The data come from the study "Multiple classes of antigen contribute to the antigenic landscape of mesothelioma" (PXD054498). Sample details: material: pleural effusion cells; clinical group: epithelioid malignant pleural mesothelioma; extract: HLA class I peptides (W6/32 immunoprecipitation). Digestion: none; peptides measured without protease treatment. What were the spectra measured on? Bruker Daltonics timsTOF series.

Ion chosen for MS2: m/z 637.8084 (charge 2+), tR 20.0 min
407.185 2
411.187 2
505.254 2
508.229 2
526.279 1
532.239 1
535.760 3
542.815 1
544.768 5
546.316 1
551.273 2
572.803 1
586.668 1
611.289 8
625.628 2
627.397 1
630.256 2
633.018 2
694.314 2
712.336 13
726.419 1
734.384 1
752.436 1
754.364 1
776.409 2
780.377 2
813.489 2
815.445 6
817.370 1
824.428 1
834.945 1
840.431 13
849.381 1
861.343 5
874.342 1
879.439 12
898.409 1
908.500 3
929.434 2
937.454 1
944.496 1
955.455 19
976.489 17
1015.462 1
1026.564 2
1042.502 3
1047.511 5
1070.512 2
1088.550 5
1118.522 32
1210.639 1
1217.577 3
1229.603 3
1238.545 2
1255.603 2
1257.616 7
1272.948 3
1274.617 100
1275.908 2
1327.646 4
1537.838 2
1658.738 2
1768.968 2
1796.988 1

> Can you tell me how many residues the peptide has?
Residues: 10.

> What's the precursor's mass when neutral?
First m/z − 1.00728, then × 2: 1273.602 Da.

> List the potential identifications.
GVYDKTSRYW - 0.99

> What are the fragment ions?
{"internal YDK": 407.185, "internal YDKT": 508.229, "b9^2": 535.760, "y4": 611.289, "y5-H2O": 694.314, "y5": 712.336, "y6": 840.431, "y7-H2O": 937.454, "y7": 955.455, "b9": 1070.512, "y8": 1118.522, "y9": 1217.577, "precursor": 1274.617}